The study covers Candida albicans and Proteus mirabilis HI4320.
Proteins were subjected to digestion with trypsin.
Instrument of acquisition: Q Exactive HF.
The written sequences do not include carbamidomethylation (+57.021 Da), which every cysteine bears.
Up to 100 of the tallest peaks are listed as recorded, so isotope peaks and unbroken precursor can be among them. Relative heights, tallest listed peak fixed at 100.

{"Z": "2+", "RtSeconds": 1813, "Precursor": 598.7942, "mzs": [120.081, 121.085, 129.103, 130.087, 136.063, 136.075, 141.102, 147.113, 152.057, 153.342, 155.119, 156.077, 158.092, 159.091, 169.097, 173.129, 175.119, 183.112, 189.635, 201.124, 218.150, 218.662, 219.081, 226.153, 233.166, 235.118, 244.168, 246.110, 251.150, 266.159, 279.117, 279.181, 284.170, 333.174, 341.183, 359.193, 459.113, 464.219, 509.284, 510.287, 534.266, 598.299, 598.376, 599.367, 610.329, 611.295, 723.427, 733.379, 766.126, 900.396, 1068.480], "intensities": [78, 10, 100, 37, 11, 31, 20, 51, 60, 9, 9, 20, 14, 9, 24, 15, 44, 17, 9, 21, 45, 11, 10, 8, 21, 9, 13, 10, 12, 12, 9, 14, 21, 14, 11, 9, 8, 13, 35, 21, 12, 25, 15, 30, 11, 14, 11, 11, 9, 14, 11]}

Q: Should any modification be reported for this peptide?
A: No reportable modification.

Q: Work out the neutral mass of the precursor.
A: Subtract 1.00728 from the m/z and multiply the result by 2: 1195.574 Da.

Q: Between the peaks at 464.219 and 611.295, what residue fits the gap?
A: Measured gap 147.076 versus residue mass 147.068: a match to phenylalanine (F).

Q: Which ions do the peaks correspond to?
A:
* 120.081 = F immonium
* 121.085 = F immonium M+1
* 129.103 = y1-18
* 130.087 = y1-17
* 147.113 = y1
* 201.124 = y2-17
* 218.150 = y2
* 226.153 = b2
* 279.181 = b3-18
* 333.174 = y3
* 464.219 = y4
* 611.295 = y5
* 733.379 = b7
* 900.396 = y8
* 1068.480 = y10

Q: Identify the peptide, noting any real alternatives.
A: KPATGMFMDAK
Probability: 99%
Runners-up: none found

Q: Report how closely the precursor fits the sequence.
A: From the calculated m/z, 598.7938, an error of +0.7 ppm follows.

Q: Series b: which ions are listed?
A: b2 and b7.

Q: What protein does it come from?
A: D,D-heptose 1,7-bisphosphate phosphatase (gmhB, B4F243, Proteus mirabilis), residues 111 to 121.